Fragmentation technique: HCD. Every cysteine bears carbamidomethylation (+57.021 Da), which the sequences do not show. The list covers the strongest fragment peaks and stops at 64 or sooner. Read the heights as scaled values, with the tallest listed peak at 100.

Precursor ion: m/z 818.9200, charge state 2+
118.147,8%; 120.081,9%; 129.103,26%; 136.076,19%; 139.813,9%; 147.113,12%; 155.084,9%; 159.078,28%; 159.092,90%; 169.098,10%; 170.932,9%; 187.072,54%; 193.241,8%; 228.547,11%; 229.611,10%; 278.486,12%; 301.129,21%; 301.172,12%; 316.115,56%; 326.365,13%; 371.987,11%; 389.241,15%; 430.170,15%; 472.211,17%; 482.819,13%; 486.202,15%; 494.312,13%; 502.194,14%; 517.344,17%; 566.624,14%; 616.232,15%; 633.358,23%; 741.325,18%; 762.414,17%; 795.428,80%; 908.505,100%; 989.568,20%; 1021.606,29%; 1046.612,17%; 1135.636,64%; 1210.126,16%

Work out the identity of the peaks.
y1	147.113
y3	389.241
y6	795.428
y7	908.505
y9	1135.636
b2	187.072
b3	316.115
b4	502.194
b5	616.232
y1-H2O	129.103
a2	159.078
int WN	301.129
int EWN	430.170
immonium Y	136.076
immonium W	159.092

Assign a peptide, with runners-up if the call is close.
DAEWNILYDKLEK
Chance of being right: 90%

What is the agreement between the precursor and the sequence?
m/z (calc) = 818.9145; error = +6.7 ppm.

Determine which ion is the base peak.
The signal at m/z 908.505 corresponds to y7, namely the last 7 residues (LYDKLEK), charge 1+.